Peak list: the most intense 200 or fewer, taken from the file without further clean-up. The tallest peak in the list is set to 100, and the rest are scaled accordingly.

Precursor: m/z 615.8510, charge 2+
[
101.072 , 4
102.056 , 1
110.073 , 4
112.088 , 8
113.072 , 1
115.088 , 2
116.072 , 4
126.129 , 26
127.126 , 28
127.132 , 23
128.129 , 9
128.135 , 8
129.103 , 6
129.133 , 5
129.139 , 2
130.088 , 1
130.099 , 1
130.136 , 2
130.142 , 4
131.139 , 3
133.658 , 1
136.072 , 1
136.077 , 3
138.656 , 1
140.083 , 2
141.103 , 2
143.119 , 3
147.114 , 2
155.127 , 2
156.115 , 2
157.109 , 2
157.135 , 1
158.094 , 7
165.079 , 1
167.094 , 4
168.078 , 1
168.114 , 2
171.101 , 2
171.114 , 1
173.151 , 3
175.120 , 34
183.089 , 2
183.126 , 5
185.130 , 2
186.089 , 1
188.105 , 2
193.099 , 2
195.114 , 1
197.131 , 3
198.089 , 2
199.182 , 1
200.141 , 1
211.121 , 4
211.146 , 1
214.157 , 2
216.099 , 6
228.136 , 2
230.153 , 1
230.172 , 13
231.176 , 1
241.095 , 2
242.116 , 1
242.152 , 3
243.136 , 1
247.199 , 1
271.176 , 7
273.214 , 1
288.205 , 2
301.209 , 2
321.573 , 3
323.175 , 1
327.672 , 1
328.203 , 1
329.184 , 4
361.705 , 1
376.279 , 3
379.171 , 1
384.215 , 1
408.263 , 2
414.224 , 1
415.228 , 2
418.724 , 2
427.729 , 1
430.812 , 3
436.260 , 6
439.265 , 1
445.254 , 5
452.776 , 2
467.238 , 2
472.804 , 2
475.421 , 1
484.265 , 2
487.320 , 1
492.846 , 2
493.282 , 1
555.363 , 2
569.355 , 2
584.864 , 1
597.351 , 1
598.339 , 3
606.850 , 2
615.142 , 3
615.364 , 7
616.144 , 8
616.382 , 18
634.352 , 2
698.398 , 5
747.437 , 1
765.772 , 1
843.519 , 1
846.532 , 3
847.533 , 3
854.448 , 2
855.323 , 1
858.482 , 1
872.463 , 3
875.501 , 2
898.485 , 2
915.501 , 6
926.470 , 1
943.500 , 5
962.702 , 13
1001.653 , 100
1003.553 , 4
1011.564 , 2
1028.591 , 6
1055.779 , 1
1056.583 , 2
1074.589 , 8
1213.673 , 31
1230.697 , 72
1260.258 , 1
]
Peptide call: RAQQLTSSAIR
Confidence in the match: high
Modifications: none
Mass error: +2.8 ppm
Matched intensity: 46%
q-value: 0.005
Species: Cupriavidus necator
Explained peaks:
ion	m/z
imm Q	101.07
imm R-17	112.09
tag reporter	126.13
tag reporter	127.13
tag reporter	127.13
tag reporter	128.13
tag reporter	128.14
tag reporter	129.13
tag reporter	129.14
tag reporter	130.14
tag reporter	130.14
tag reporter	131.14
y1-18	157.11
y1-17	158.09
y1	175.12
b2-17	211.12
y2-17	271.18
y2	288.21
b7-18^2+	384.22
b8-18^2+	427.73
b4-17	467.24
b4	484.27
y9-18^2+	493.28
a5	569.36
b5	597.35
precursor-18^2+	606.85
y6	634.35
b6	698.40
y7	747.44
b8-18	854.45
y8-17	858.48
b8	872.46
y8	875.50
a9	915.50
b9-17	926.47
b9	943.50
y9	1003.55
a10	1028.59
b10	1056.58
y10	1074.59
precursor	1230.70

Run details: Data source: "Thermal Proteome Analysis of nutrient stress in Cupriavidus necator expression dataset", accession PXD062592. Sample source (organism): Cupriavidus necator H16. Recorded for this sample: strain: H16; material: cells. Peptides were generated by digestion with trypsin. Analysis was carried out on Q Exactive. These are deconvoluted peaks, so an ion of higher charge, the precursor included, can appear at its 1+ m/z.